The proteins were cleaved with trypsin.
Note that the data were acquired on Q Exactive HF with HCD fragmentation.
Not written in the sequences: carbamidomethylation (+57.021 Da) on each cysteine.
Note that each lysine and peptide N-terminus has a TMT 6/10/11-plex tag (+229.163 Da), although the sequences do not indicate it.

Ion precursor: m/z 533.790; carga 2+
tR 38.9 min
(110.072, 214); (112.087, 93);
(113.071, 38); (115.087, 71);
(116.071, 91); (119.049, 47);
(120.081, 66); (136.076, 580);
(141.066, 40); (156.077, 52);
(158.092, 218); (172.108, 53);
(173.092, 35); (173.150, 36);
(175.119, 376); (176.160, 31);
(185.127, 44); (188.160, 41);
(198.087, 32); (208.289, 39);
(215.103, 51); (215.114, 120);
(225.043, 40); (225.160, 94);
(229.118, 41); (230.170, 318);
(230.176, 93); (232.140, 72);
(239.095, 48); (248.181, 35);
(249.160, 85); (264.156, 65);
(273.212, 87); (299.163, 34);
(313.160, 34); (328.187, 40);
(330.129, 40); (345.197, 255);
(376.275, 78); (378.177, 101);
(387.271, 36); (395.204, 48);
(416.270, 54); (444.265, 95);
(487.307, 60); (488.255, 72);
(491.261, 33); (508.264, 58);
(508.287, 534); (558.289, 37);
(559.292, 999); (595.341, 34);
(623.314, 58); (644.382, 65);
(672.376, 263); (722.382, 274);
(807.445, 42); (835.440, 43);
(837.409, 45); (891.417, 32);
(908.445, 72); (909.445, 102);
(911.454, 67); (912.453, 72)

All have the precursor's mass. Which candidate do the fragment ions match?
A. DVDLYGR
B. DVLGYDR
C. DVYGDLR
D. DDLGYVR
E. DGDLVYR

Final answer: A, DVDLYGR. Match counts for b and y ions: 11 for A, 5 for B, 5 for C, 3 for D and 3 for E.

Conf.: firm, 99%
Peak identities:
m/z 112.087: imm. R-NH3
m/z 136.076: imm. Y
m/z 158.092: y1-NH3+
m/z 175.119: y1+
m/z 215.103: int VD
m/z 215.114: y2-NH3+
m/z 229.118: int DL
m/z 230.170: whole tag
m/z 232.140: y2+
m/z 328.187: int VDL
m/z 345.197: b1+
m/z 378.177: y3-NH3+
m/z 395.204: y3+
m/z 416.270: a2+
m/z 444.265: b2+
m/z 491.261: y4-NH3+
m/z 508.287: y4+
m/z 559.292: b3+
m/z 623.314: y5+
m/z 644.382: a4+
m/z 672.376: b4+
m/z 722.382: y6+
m/z 807.445: a5+
m/z 835.440: b5+